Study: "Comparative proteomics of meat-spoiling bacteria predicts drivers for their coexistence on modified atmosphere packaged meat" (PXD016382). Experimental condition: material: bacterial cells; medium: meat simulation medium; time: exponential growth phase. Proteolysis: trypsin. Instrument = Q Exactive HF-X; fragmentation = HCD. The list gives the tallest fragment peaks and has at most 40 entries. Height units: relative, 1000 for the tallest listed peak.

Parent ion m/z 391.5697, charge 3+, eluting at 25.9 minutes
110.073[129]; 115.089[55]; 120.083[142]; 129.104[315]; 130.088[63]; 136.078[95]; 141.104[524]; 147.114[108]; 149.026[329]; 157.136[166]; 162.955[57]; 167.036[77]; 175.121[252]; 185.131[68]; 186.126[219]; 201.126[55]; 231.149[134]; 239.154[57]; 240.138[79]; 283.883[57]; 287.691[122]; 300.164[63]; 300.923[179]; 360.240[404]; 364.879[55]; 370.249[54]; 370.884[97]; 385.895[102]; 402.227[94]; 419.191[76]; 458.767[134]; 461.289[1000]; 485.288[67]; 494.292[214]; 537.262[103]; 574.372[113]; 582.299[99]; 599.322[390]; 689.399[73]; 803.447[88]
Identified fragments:
175.121  y1
360.240  y3
461.289  y4
231.149  y4 2+
574.372  y5
287.691  y5 2+
599.322  b5
300.164  b5 2+
582.299  b5-NH3
385.895  precursor-NH3 3+
186.126  internal GK
Possible sequences: {"KNLNELTGKR": "90%"}
Modified residues: none | Precursor error: +17.0 ppm | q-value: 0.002 | Source protein: Small ribosomal subunit protein uS3 (rpsC, A0AAW9JXW7) | Protein positions: 88-97 | Organism: Carnobacterium maltaromaticum | Neutral mass: 1171.687 Da | Residues whose order the peaks leave open: K1-E5, G8-K9